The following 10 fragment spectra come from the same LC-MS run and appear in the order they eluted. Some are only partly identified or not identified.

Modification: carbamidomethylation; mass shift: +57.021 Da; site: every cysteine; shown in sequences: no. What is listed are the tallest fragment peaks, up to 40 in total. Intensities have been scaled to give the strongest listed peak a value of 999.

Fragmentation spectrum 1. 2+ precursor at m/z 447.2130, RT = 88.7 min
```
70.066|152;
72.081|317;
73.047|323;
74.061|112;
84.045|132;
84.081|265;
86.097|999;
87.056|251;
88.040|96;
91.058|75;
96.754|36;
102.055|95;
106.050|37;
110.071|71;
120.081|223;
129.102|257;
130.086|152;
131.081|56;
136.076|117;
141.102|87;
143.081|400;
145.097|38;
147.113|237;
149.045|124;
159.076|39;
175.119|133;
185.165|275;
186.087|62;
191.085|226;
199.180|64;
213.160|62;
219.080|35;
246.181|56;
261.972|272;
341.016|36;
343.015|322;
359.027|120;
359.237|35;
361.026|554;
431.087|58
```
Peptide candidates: unknown

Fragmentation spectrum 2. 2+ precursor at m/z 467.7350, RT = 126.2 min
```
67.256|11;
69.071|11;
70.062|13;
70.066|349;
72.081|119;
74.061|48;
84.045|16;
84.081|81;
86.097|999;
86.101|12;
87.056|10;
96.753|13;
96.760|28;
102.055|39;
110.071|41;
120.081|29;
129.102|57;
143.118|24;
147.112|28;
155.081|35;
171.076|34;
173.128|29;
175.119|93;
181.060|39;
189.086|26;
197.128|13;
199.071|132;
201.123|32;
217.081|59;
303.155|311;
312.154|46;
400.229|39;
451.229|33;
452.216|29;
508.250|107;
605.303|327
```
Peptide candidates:
  ESLPGFER [highly likely, 85%]
  anything else [less likely, 15%]
Modifications: none | Molecular formula: C41H63N11O14 | Calculated mass: 933.4556 Da
Matched peaks: 70.066 -> imm. P, 84.045 -> imm. E-18, 86.097 -> imm. L/I, 102.055 -> a1, 120.081 -> imm. F, 155.081 -> internal-PG, 173.128 -> internal-SL-28, 175.119 -> y1, 189.086 -> a2, 199.071 -> b2-18, 201.123 -> internal-SL, 217.081 -> b2, 303.155 -> y5^2+, 312.154 -> b3-18, 451.229 -> y3, 508.250 -> y4, 605.303 -> y5

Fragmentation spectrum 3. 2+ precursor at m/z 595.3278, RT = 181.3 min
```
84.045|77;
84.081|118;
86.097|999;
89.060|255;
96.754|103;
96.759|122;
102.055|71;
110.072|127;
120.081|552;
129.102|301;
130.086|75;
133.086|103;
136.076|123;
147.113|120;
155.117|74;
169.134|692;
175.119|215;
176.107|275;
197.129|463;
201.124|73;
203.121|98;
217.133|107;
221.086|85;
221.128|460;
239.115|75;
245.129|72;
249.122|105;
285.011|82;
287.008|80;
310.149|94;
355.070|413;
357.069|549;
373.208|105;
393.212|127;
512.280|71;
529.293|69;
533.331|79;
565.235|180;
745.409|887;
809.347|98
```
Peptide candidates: no peptide assigned

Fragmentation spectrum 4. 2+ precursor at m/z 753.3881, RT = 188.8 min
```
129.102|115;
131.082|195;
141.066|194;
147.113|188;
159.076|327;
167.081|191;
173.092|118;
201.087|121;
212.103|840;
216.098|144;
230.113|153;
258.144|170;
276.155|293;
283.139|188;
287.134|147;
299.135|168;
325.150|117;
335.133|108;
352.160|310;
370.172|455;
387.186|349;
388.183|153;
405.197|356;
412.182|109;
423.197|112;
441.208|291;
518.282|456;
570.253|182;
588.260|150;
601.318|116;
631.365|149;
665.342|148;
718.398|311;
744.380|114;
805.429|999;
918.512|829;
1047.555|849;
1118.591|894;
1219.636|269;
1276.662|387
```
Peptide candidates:
  EKENRLM[Oxidation]AIEEK [about even, 55%]
  anything else [about even, 45%]
Matched peaks: 129.102 -> y1-18, 147.113 -> y1, 258.144 -> b2, 276.155 -> y2, 387.186 -> b3, 405.197 -> y3, 518.282 -> y4, 744.380 -> precursor-18^2+

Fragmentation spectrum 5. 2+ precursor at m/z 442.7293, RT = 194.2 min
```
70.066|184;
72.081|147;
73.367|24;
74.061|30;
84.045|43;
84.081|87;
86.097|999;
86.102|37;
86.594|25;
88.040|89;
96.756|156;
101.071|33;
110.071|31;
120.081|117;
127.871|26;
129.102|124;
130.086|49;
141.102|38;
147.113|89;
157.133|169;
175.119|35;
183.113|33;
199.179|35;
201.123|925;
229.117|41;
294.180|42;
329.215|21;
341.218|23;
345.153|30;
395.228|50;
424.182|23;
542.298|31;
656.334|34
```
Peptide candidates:
  DINFTFK [highly likely, 85%]
  anything else [less likely, 15%]
Modifications: none | Molecular formula: C42H61N9O12 | Calculated mass: 883.4440 Da
Matched peaks: 74.061 -> imm. T, 84.081 -> imm. K-17, 86.097 -> imm. L/I, 88.040 -> a1, 120.081 -> imm. F, 129.102 -> y1-18, 130.086 -> y1-17, 147.113 -> y1, 201.123 -> a2, 229.117 -> b2, 294.180 -> y2, 395.228 -> y3, 542.298 -> y4, 656.334 -> y5

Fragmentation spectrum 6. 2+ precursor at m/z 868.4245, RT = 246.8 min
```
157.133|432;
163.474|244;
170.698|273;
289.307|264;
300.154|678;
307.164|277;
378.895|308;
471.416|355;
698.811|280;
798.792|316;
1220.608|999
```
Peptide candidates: no reliable match

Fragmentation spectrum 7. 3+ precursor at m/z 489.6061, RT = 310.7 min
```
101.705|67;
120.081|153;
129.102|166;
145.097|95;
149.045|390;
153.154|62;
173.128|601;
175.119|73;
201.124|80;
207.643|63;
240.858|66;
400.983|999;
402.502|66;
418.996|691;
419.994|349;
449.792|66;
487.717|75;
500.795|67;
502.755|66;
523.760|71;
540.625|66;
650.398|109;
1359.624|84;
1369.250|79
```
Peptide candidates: none found

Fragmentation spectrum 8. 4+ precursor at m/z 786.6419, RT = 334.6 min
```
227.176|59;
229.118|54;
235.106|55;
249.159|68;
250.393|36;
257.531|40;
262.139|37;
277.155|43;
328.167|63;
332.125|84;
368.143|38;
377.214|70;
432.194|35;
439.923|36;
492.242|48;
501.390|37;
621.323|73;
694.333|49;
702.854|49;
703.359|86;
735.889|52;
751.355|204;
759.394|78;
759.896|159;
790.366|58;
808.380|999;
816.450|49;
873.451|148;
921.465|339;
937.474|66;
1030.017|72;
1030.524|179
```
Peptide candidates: not identified

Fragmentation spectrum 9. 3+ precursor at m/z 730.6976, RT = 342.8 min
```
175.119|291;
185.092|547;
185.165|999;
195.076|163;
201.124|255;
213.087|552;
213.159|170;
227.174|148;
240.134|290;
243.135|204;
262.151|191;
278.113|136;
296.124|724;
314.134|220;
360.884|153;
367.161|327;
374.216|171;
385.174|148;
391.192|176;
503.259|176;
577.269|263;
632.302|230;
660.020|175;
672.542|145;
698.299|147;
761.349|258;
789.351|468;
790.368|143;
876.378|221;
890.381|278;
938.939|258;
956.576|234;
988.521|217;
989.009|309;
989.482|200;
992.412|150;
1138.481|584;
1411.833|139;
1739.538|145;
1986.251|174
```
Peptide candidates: unknown

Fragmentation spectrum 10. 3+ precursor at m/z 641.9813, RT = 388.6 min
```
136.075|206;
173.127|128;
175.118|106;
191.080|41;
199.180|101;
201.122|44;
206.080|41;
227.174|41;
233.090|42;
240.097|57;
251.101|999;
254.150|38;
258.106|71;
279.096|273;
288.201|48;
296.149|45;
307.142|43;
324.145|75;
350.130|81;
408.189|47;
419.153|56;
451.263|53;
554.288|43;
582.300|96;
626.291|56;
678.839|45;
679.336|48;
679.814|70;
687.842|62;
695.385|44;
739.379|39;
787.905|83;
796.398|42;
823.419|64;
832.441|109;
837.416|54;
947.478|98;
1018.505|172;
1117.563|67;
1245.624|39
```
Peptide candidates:
  SYFDIICFQLGYEIR [about even, 55%]
  anything else [about even, 45%]
Matched peaks: 136.075 -> imm. Y, 175.118 -> y1, 199.180 -> internal-II-28, 227.174 -> internal-II, 233.090 -> b2-18, 251.101 -> b2, 288.201 -> y2, 350.130 -> internal-GYE, 626.291 -> b5, 837.416 -> y13^2+

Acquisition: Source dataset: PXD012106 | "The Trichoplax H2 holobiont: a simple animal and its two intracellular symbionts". The sample was prepared from Trichoplax sp. H2. Conditions of this sample: material: whole animals. The sample was digested using trypsin. Instrument and fragmentation method: Q Exactive, HCD.